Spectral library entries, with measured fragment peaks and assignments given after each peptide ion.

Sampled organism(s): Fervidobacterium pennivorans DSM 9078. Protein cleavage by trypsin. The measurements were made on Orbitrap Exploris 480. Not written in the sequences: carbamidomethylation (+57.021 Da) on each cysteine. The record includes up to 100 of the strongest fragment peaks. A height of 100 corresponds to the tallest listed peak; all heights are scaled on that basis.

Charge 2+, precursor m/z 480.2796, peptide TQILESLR
Masse 120.081 Int. 28
Masse 129.066 Int. 2
Masse 129.102 Int. 12
Masse 130.065 Int. 1
Masse 130.086 Int. 2
Masse 136.076 Int. 9
Masse 141.066 Int. 2
Masse 143.118 Int. 70
Masse 147.113 Int. 4
Masse 158.093 Int. 2 <y1-NH3+>
Masse 159.093 Int. 1
Masse 169.061 Int. 1
Masse 171.113 Int. 28
Masse 173.128 Int. 1
Masse 175.118 Int. 5 <y1+>
Masse 177.102 Int. 28
Masse 178.050 Int. 1
Masse 185.165 Int. 6
Masse 186.087 Int. 2
Masse 187.108 Int. 2
Masse 189.087 Int. 2
Masse 195.076 Int. 7
Masse 197.128 Int. 2
Masse 199.180 Int. 2
Masse 201.123 Int. 3
Masse 202.119 Int. 2 <a2+>
Masse 205.097 Int. 31
Masse 212.103 Int. 2 <b2-H2O+>
Masse 213.087 Int. 1 <b2-NH3+>
Masse 213.159 Int. 3
Masse 215.138 Int. 1
Masse 217.082 Int. 3
Masse 219.133 Int. 5
Masse 219.152 Int. 4
Masse 226.528 Int. 2
Masse 226.559 Int. 20
Masse 227.175 Int. 1
Masse 230.114 Int. 22 <b2+>
Masse 233.128 Int. 2
Masse 245.164 Int. 1
Masse 247.144 Int. 2
Masse 254.151 Int. 1
Masse 258.145 Int. 6
Masse 262.119 Int. 100
Masse 271.177 Int. 1 <y2-NH3+>
Masse 273.160 Int. 3
Masse 276.156 Int. 4
Masse 283.143 Int. 1
Masse 318.182 Int. 1
Masse 329.197 Int. 13
Masse 330.181 Int. 4
Masse 343.197 Int. 2 <b3+>
Masse 347.208 Int. 45
Masse 375.201 Int. 4
Masse 375.240 Int. 3 <y3+>
Masse 420.750 Int. 2 <y7-H2O++>
Masse 433.211 Int. 1
Masse 462.235 Int. 11
Masse 486.268 Int. 1 <y4-H2O+>
Masse 504.276 Int. 7 <y4+>
Masse 511.288 Int. 1
Masse 533.299 Int. 1
Masse 617.361 Int. 18 <y5+>
Masse 632.371 Int. 1
Masse 730.445 Int. 30 <y6+>
Masse 745.444 Int. 3
Masse 841.482 Int. 5 <y7-NH3+>
Confidence: firm